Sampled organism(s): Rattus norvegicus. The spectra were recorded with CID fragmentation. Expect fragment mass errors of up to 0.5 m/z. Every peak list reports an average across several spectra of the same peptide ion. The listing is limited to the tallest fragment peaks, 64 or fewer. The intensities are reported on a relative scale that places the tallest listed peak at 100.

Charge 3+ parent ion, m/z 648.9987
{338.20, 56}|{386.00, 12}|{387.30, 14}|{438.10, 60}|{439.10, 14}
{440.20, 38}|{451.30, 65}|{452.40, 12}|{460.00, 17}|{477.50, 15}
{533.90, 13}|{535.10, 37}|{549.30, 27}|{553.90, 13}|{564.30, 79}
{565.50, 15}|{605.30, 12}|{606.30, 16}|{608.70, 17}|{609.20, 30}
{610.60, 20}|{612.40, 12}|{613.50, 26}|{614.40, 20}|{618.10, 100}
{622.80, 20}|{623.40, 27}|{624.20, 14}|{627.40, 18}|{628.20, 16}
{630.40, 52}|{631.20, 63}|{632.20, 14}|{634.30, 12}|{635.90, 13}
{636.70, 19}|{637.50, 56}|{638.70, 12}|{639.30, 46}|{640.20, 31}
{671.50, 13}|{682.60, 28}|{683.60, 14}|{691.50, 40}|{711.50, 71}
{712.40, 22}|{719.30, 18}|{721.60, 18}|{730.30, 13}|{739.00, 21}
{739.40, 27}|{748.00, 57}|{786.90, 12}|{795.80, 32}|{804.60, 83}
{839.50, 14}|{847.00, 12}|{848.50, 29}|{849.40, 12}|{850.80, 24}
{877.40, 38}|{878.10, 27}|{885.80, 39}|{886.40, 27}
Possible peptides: {"KYNAELESGNQFLLYR": 0.99}
Formula: C88H133N23O27 | Calculated mass: 1943.9741 Da | Backbone bonds with an ion: 9 of 15 | Protein: T-kininogen 2 (P08932) | Position in protein: 43-58 | Protein's organism: Rattus norvegicus
Fragment ions: 338.20: y2; 451.30: y3; 452.40: y3 iso1; 549.30: y9(2+); 553.90: b10(2+); 564.30: y4; 606.30: b5; 618.10: b11(2+); 691.50: b12(2+); 711.50: y5; 712.40: y5 iso1; 719.30: b6; 748.00: b13(2+); 804.60: b14(2+); 839.50: y6; 848.50: b7; 849.40: b7 iso1; 885.80: b15(2+)